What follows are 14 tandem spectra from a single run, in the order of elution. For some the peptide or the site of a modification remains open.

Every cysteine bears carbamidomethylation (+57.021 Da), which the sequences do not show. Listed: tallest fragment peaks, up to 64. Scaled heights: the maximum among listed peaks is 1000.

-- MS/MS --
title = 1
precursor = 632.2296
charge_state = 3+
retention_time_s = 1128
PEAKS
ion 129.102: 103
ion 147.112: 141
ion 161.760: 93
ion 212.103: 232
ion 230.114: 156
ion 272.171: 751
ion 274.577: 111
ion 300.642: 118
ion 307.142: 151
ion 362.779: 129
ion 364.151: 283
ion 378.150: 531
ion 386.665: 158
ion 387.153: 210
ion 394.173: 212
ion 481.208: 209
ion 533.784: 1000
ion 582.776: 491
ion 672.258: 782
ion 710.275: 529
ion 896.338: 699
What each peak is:
147.11 y1+ +K
307.14 y2+ +C
394.17 y3+ +S
481.21 y4+ +S
710.28 y6+ +ND
896.34 y8+ +DA
129.10 y1-H2O+
672.26 b6-H3PO4+
387.15 b7-H3PO4++
212.10 int TQ-H2O
230.11 int TQ
Sequence: RDTDS(ph)DTQDANDSSCK
Reliability: more likely than not, 70%
Other contenders: RDT(ph)DSDTQDANDSSCK - less likely, 25%
These differ only in where the modification sits.
Taxon: Homo sapiens
Precursor neutral mass: 1893.667 Da

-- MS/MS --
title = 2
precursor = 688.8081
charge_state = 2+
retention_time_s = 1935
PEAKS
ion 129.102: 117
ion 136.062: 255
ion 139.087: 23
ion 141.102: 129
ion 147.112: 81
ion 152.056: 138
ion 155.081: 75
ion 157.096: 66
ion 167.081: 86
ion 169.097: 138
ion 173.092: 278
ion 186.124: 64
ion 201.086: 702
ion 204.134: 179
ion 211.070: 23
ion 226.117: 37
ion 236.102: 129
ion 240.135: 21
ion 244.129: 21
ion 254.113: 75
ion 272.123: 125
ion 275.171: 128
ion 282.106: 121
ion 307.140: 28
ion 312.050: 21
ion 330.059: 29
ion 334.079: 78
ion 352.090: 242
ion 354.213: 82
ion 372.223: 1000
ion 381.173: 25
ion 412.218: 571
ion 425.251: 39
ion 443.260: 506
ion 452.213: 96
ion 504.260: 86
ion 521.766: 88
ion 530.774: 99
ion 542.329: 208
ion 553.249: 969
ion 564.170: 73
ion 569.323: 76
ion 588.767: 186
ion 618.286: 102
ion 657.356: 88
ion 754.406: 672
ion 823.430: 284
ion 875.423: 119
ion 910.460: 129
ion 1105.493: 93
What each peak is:
147.11 y1+ +K
204.13 y2+ +G
275.17 y3+ +A
372.22 y4+ +P
443.26 y5+ +A
542.33 y6+ +V
657.36 y7+ +D
754.41 y8+ +P
1105.49 y11+ +PSS(ph)
553.25 y11++
588.77 y12++ +A
201.09 b2+ +AE
272.12 b3+ +A
129.10 y1-H2O+
186.12 y2-H2O+
354.21 y4-H2O+
823.43 y9-H3PO4+
412.22 y9-H3PO4++
910.46 y10-H3PO4+
504.26 y11-H3PO4++
254.11 b3-H2O+
173.09 a2+
244.13 a3+
141.10 int AP-CO
169.10 int AP
226.12 int PAG
240.14 int APA
334.08 int PSS(ph)-H2O
352.09 int PSS(ph)
564.17 int PSS(ph)PD
Sequence: AEAPSS(ph)PDVAPAGK
Reliability: almost certain, 98%
Bond coverage: 10 of 13
Taxon: Homo sapiens
Precursor neutral mass: 1375.602 Da

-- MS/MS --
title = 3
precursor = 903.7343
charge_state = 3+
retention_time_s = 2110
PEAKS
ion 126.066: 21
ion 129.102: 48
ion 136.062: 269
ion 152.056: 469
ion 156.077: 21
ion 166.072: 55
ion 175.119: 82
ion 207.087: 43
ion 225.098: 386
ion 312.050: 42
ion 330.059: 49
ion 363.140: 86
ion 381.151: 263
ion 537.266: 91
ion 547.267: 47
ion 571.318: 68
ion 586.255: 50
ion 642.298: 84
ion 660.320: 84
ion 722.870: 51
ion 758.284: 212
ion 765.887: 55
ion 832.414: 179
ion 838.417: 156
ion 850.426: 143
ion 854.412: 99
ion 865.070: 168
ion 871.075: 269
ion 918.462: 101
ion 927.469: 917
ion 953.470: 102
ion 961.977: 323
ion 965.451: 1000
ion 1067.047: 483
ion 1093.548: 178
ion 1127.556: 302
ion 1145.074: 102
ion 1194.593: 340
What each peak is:
175.12 y1+ +R
965.45 y9+
1093.55 y10+ +K
1194.59 y11+ +T
722.87 y13++ +HL
850.43 y16++ +GPT
927.47 y18++ +PG
225.10 b2+ +HS
918.46 y18-H2O++
961.98 y19-H3PO4++
1067.05 y21-H3PO4++
207.09 b2-H2O+
381.15 b4-H3PO4+
758.28 b7-H3PO4+
871.08 precursor-H3PO4+++
Sequence: HSSS(ph)PLS(ph)PGGPTHLTKPTTTSSSER
Reliability: more likely than not, 75%
Other contenders: HSS(ph)SPLS(ph)PGGPTHLTKPTTTSSSER - less likely, 10%
These differ only in where the modification sits.
Taxon: Homo sapiens
Precursor neutral mass: 2708.181 Da

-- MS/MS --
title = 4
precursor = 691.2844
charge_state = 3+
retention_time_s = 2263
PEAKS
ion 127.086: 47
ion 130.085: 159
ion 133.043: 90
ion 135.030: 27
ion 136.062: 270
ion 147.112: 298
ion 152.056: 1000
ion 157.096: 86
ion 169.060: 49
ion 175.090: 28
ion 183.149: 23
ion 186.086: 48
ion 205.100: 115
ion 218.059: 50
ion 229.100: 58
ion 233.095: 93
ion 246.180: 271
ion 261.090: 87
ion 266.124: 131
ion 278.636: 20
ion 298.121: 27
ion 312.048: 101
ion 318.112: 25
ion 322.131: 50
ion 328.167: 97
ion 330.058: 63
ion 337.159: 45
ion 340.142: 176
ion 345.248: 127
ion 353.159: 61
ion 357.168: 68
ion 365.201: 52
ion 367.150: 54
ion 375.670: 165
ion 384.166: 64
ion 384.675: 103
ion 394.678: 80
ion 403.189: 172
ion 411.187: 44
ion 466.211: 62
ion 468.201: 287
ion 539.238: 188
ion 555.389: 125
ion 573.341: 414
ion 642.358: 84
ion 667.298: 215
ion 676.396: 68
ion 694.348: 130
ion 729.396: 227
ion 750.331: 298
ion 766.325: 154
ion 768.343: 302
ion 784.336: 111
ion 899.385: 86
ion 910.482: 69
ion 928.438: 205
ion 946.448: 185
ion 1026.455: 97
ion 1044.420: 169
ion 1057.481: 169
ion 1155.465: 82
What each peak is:
147.11 y1+ +K
246.18 y2+ +V
345.25 y3+ +V
573.34 y5+ +PM
1044.42 y9+
340.14 b3+ +AMH
468.20 b4+ +Q
539.24 b5+ +A
667.30 b6+ +Q
768.34 b7+ +T
384.68 b7++
899.39 b8+ +M
130.09 y1-NH3+
642.36 y6-H3PO4+
729.40 y7-H3PO4+
365.20 y7-H3PO4++
946.45 y9-H3PO4+
322.13 b3-H2O+
750.33 b7-H2O+
375.67 b7-H2O++
175.09 a2+
205.10 int TM-CO
218.06 int GC
229.10 int PM
233.10 int TM
261.09 int ME
266.12 int HQ
318.11 int MEG
328.17 int PMV
337.16 int HQA
133.04 C(cam) immonium
Sequence: AMHQAQTMEGCSS(ph)PMVVK
Reliability: highly likely, 90%
Other contenders: AMHQAQTMEGCS(ph)SPMVVK - less likely, 5%
These differ only in where the modification sits.
Bond coverage: 11 of 17
Taxon: Homo sapiens
Precursor neutral mass: 2070.831 Da

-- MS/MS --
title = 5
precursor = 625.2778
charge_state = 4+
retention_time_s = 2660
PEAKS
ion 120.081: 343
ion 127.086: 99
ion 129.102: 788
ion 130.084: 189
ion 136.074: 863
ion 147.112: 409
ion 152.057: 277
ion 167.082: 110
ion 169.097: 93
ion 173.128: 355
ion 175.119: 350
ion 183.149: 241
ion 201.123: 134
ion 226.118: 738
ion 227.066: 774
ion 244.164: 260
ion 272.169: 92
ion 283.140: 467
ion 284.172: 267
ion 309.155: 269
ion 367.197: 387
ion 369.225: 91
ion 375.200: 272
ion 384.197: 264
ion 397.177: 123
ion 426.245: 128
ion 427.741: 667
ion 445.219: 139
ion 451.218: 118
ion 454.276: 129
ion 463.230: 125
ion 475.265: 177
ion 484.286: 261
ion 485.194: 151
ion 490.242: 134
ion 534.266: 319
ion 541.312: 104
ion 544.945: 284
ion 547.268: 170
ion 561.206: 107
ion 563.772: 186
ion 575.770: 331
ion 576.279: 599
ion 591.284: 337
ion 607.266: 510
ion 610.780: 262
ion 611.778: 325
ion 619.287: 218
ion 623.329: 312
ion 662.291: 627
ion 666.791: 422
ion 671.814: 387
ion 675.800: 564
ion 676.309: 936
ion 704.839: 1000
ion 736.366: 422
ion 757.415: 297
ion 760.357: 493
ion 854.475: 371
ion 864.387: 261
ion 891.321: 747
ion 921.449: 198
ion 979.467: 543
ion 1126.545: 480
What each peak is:
147.11 y1+ +K
284.17 y2+ +H
484.29 y4+ +SL
736.37 y6+ +DH
979.47 y8+ +GW
490.24 y8++
1126.55 y9+ +F
563.77 y9++
451.22 y11+++ +PQ
704.84 y12++ +G
169.10 b2+ +AP
561.21 b6+
891.32 b10+
129.10 y1-H2O+
130.08 y1-NH3+
619.29 y10-NH3++
760.36 y13-NH3++
309.16 b4-H3PO4+
463.23 b6-H3PO4+
534.27 b7-H3PO4+
591.28 b8-H3PO4+
864.39 b11-H3PO4+
226.12 int PGA
283.14 int QGP
485.19 int PGAGSD
120.08 F immonium
Sequence: APAS(ph)PGAGSDAQGPQFGWDHSLHK
Reliability: almost certain, 99%
Bond coverage: 11 of 23
Taxon: Homo sapiens
Precursor neutral mass: 2497.082 Da

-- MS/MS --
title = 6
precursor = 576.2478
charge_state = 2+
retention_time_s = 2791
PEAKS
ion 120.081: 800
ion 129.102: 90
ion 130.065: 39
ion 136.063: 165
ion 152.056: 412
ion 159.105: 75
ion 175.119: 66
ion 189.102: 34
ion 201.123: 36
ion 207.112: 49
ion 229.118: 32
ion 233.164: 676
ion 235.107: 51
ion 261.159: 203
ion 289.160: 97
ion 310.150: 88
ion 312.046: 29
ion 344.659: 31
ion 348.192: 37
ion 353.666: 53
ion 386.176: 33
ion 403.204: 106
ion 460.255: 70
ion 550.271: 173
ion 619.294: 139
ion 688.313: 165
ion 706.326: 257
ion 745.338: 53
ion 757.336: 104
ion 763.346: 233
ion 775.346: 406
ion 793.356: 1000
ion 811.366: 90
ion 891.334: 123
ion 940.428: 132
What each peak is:
175.12 y1+ +R
289.16 y3+ +GG
403.20 y4+ +N
550.27 y5+ +F
891.33 y8+ +SSS(ph)
261.16 b2+ +LF
348.19 b3+ +S
386.18 y4-NH3+
619.29 y6-H3PO4+
310.15 y6-H3PO4++
706.33 y7-H3PO4+
353.67 y7-H3PO4++
793.36 y8-H3PO4+
940.43 y9-H3PO4+
233.16 a2+
207.11 int FS-CO
235.11 int FS
120.08 F immonium
Sequence: LFSSS(ph)FNGGR
Reliability: almost certain, 98%
Bond coverage: 6 of 9
Taxon: Homo sapiens
Precursor neutral mass: 1150.481 Da

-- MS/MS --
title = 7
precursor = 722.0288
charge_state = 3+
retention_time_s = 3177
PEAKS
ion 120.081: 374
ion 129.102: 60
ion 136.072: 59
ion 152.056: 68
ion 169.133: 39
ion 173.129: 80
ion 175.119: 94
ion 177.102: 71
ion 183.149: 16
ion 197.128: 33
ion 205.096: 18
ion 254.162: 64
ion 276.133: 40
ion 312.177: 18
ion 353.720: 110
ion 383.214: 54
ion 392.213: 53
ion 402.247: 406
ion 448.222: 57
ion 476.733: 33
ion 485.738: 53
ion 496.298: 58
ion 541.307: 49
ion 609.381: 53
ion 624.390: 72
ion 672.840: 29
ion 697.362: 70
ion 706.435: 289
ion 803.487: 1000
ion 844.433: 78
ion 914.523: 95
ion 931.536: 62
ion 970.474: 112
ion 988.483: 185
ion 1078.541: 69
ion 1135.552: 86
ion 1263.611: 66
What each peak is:
175.12 y1+ +R
312.18 y2+ +H
383.21 y3+ +A
496.30 y4+ +L
609.38 y5+ +L
706.44 y6+ +P
353.72 y6++
803.49 y7+ +P
402.25 y7++
931.54 y8+ +Q
254.16 b2+ +RP
541.31 b5+ +VTS
914.52 y8-NH3+
697.36 b7-H3PO4+
844.43 b8-H3PO4+
988.48 b10-H3PO4+
1135.55 b11-H3PO4+
1263.61 b12-H3PO4+
169.13 int PV-CO
177.10 int GF-CO
197.13 int PV
205.10 int GF
276.13 int FQ
120.08 F immonium
Sequence: RPVTSSS(ph)FSGFQPPLLAHR
Reliability: about even, 45%
Other contenders: RPVTSS(ph)SFSGFQPPLLAHR - less likely, 35%; RPVTSSSFS(ph)GFQPPLLAHR - less likely, 10%
These differ only in where the modification sits.
Taxon: Homo sapiens
Precursor neutral mass: 2163.065 Da

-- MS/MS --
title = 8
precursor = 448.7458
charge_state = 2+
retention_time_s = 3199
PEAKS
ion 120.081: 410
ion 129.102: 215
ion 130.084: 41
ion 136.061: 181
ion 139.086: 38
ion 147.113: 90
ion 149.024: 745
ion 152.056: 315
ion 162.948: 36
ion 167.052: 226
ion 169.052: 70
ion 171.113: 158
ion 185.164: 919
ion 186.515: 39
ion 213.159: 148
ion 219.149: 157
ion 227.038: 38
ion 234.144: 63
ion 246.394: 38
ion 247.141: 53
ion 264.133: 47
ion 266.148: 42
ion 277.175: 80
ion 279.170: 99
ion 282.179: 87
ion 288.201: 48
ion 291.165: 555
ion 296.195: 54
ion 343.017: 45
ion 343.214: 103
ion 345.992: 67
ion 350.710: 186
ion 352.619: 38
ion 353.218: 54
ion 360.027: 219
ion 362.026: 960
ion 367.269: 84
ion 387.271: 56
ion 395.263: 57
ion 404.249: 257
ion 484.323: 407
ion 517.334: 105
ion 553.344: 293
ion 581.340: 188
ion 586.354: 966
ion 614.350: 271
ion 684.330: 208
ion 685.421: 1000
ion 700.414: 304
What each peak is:
147.11 y1+ +K
234.14 y2+ +S
291.17 y3+ +G
404.25 y4+ +I
517.33 y5+ +L
684.33 y6+ +S(ph)
213.16 b2+ +LV
129.10 y1-H2O+
130.08 y1-NH3+
586.35 y6-H3PO4+
685.42 y7-H3PO4+
343.21 y7-H3PO4++
282.18 b3-H3PO4+
395.26 b4-H3PO4+
185.16 a2+
171.11 int IG
Sequence: LVS(ph)LIGSK
Reliability: almost certain, 99%
Bond coverage: 6 of 7
Taxon: Homo sapiens
Precursor neutral mass: 895.477 Da

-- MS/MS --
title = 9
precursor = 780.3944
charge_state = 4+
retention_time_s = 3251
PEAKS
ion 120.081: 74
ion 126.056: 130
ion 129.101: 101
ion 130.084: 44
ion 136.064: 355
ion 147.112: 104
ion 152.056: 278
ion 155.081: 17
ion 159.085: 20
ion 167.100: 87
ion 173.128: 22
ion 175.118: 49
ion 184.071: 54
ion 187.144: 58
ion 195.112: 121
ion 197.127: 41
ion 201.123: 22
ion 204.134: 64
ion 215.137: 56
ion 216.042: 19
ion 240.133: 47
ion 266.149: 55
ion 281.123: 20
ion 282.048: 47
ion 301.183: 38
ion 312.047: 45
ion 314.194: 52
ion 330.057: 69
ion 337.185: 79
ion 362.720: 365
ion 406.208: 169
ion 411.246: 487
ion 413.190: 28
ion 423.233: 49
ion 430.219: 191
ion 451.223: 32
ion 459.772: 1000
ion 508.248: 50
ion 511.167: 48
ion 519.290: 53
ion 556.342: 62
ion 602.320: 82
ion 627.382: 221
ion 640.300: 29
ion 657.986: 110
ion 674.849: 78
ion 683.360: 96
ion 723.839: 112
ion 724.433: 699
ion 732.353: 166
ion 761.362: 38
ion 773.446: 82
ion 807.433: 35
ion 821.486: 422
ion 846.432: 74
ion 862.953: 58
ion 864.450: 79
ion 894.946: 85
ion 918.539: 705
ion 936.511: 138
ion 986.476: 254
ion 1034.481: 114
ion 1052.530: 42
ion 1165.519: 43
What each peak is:
147.11 y1+ +K
627.38 y7+
314.19 y7++
724.43 y8+ +P
362.72 y8++
821.49 y9+ +P
411.25 y9++
918.54 y10+ +P
459.77 y10++
282.05 b2+ +NS(ph)
129.10 y1-H2O+
130.08 y1-NH3+
184.07 b2-H3PO4+
281.12 b3-H3PO4+
508.25 b6-H3PO4+
807.43 b9-H3PO4+
155.08 int PG
173.13 int SL-CO
195.11 int PP
201.12 int SL
240.13 int PAA
266.15 int PPA
337.19 int PPAA
519.29 int PPPGLG
Sequence: NS(ph)PGLGSLVSPHGPHM(ox)PPAASIPPPPGLGGVK
Reliability: highly likely, 85%
Bond coverage: 6 of 31
Taxon: Homo sapiens
Precursor neutral mass: 3117.548 Da

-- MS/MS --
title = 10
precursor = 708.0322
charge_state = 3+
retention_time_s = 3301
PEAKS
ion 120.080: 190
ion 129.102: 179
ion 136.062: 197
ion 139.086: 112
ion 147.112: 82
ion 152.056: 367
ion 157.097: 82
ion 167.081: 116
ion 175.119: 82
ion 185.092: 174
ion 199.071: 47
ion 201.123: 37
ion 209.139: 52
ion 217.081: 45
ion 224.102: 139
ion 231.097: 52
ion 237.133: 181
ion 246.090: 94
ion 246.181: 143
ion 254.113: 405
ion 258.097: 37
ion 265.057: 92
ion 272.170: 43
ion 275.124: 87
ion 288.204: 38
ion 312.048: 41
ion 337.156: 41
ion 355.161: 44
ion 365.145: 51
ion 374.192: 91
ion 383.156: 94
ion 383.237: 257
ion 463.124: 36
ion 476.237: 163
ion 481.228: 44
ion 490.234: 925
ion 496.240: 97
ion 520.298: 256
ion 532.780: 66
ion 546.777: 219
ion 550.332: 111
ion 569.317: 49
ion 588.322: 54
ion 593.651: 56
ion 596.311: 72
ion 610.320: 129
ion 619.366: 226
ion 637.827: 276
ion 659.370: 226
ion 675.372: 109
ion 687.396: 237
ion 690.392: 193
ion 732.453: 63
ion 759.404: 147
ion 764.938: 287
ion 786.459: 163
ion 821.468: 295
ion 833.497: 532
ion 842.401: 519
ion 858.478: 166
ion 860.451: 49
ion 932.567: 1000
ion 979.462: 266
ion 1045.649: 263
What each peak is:
147.11 y1+ +K
246.18 y2+ +V
383.24 y3+ +H
520.30 y4+ +H
619.37 y5+ +V
732.45 y6+ +I
833.50 y7+ +T
932.57 y8+ +V
1045.65 y9+ +I
764.94 y13++
265.06 b2+ +S(ph)P
129.10 y1-H2O+
167.08 b2-H3PO4+
254.11 b3-H3PO4+
383.16 b4-H3PO4+
463.12 b4-H2O+
496.24 b5-H3PO4+
842.40 b8-H3PO4+
979.46 b9-H3PO4+
490.23 b9-H3PO4++
546.78 b10-H3PO4++
596.31 b11-H3PO4++
675.37 precursor-H3PO4+++
157.10 int PS-CO
185.09 int PS
199.07 int SE-H2O
201.12 int VT
209.14 int VH-CO
217.08 int SE
237.13 int VH
275.12 int HH
374.19 int VHH
120.08 F immonium
Sequence: S(ph)PSELFAQHIVTIVHHVK
Reliability: highly likely, 85%
Other contenders: SPS(ph)ELFAQHIVTIVHHVK - less likely, 10%
These differ only in where the modification sits.
Bond coverage: 11 of 17
Taxon: Homo sapiens
Precursor neutral mass: 2121.075 Da

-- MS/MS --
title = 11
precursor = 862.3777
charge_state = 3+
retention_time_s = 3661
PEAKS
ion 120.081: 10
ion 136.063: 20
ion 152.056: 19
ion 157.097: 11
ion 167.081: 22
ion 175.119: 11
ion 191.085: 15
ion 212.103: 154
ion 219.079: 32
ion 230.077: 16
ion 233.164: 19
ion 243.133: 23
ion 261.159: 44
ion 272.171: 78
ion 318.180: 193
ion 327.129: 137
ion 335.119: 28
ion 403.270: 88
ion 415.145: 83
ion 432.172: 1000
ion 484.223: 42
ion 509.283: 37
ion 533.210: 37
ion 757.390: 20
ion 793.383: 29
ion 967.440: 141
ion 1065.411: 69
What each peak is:
175.12 y1+ +R
272.17 y2+ +P
1065.41 y9+
533.21 y9++
219.08 b2+ +SM
509.28 y5-H3PO4+
967.44 y9-H3PO4+
484.22 b5-H3PO4+
191.09 a2+
Sequence: SMVS(ph)PVPSPTGTISVPNSCPAS(ph)PR
Reliability: about even, 60%
Other contenders: SMVSPVPS(ph)PTGTISVPNSCPAS(ph)PR - less likely, 15%
These differ only in where the modification sits.
Precursor neutral mass: 2584.111 Da

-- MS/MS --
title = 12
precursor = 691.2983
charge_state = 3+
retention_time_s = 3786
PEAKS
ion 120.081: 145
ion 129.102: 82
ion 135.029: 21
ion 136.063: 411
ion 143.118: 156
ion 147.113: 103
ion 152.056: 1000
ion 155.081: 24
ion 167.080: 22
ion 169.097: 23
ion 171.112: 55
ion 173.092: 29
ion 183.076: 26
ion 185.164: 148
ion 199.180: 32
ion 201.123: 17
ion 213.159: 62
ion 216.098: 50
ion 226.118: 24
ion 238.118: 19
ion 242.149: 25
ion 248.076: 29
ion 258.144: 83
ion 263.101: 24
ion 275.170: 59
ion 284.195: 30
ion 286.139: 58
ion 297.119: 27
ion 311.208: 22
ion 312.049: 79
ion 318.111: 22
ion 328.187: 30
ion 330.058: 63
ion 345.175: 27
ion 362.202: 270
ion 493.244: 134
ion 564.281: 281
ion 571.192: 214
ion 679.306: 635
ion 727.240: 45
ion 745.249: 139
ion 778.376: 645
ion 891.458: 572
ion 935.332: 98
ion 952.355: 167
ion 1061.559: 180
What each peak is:
147.11 y1+ +K
275.17 y2+ +Q
362.20 y3+ +S
493.24 y4+ +M
564.28 y5+ +A
679.31 y6+ +D
778.38 y7+ +V
891.46 y8+ +L
1061.56 y10+ +GI
129.10 y1-H2O+
258.14 y2-NH3+
345.18 y3-NH3+
238.12 y4-H2O++
183.08 b2-H2O+
297.12 b3-H2O+
571.19 b5-H2O+
745.25 b7-H3PO4+
173.09 a2+
143.12 int GI-CO
169.10 int PA
171.11 int GI
185.16 int LV-CO
213.16 int LV
216.10 int SQ
226.12 int PAG
242.15 int AGI
284.20 int GIL
286.14 int VDA
318.11 int DAM
328.19 int LVD
Sequence: EANNCSS(ph)PAGILVDAMSQK
Reliability: more likely than not, 75%
Other contenders: EANNCS(ph)SPAGILVDAMSQK - less likely, 20%
These differ only in where the modification sits.
Taxon: Homo sapiens
Precursor neutral mass: 2070.873 Da

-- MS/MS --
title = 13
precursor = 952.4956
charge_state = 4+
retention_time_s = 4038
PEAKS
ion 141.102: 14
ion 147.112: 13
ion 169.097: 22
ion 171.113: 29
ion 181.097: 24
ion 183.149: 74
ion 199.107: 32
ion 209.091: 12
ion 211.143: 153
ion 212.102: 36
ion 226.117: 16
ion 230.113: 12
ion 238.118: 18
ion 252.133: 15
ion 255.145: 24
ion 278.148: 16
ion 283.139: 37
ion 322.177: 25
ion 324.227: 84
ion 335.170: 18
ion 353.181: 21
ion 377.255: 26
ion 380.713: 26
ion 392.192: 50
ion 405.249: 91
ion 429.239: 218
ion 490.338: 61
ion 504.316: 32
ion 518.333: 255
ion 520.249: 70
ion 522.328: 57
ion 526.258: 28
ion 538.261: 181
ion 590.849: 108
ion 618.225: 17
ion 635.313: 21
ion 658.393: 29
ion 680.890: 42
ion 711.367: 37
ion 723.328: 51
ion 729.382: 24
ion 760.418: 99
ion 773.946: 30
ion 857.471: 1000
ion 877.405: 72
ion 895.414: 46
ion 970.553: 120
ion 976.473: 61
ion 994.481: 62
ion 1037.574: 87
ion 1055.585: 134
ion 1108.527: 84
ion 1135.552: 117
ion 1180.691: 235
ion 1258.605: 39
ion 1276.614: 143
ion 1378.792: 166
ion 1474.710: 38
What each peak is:
147.11 y1+ +K
760.42 y8+
380.71 y8++
857.47 y9+ +P
429.24 y9++
970.55 y10+ +L
1180.69 y12+ +PL
590.85 y12++
1378.79 y14+ +PT
773.95 y16++ +PA
680.89 y14-H2O++
238.12 b3-H3PO4+
538.26 b6-H3PO4+
618.23 b6-H2O+
635.31 b7-H3PO4+
1055.59 b11-H3PO4+
1135.55 b11-H2O+
141.10 int PA-CO
169.10 int PA
171.11 int PT-CO
181.10 int PT-H2O
183.15 int PL-CO
199.11 int PT
211.14 int PL
212.10 int GGP
226.12 int QP
230.11 int TQ
283.14 int GGPA
324.23 int PLL
353.18 int PPSA
405.25 int PPPL
518.33 int PPPLL
522.33 int PTPLL
Sequence: AS(ph)PATQPPPLLPPSATGPDATVGGPAPTPLLPPSATASVK
Reliability: more likely than not, 75%
Other contenders: ASPAT(ph)QPPPLLPPSATGPDATVGGPAPTPLLPPSATASVK - less likely, 10%
These differ only in where the modification sits.
Taxon: Homo sapiens
Precursor neutral mass: 3805.953 Da

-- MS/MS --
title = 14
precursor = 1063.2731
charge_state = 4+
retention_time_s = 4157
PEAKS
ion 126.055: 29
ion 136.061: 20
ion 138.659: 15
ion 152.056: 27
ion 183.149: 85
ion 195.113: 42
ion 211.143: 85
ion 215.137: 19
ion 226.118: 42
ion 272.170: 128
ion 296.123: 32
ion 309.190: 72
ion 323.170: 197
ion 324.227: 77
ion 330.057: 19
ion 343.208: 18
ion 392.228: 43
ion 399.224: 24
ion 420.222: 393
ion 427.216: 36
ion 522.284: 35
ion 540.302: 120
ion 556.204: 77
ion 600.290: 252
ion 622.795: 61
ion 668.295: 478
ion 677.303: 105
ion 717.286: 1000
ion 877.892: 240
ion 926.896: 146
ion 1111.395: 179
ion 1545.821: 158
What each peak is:
272.17 y2+ +PR
343.21 y3+ +A
600.29 y5+ +PC
1111.40 y9+
556.20 y9++
717.29 y12++ +PPQ
926.90 y16++
427.22 b4+
540.30 b5+ +L
668.30 y12-H3PO4++
877.89 y16-H3PO4++
296.12 b3-H2O+
522.28 b5-H2O+
399.22 a4+
183.15 int PI-CO
195.11 int PP
211.14 int PI
226.12 int PQ
323.17 int PPQ
324.23 int PIL
420.22 int PPPQ
Sequence: DTPILLEAPTGLAEGSSLHTPLALPPPQPPQPSCS(ph)PCAPR
Reliability: about even, 55%
Other contenders: DTPILLEAPTGLAEGSSLHTPLALPPPQPPQPS(ph)CSPCAPR - less likely, 5%
These differ only in where the modification sits.
Precursor neutral mass: 4249.063 Da

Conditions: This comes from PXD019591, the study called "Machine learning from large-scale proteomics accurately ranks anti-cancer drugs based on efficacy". Origin (species): Homo sapiens. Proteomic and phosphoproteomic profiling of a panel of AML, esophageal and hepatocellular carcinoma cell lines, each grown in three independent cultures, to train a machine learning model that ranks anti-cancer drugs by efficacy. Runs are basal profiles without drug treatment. Sample details: material: cancer cell line. The protease used was trypsin. What were the spectra measured on? Q Exactive Plus.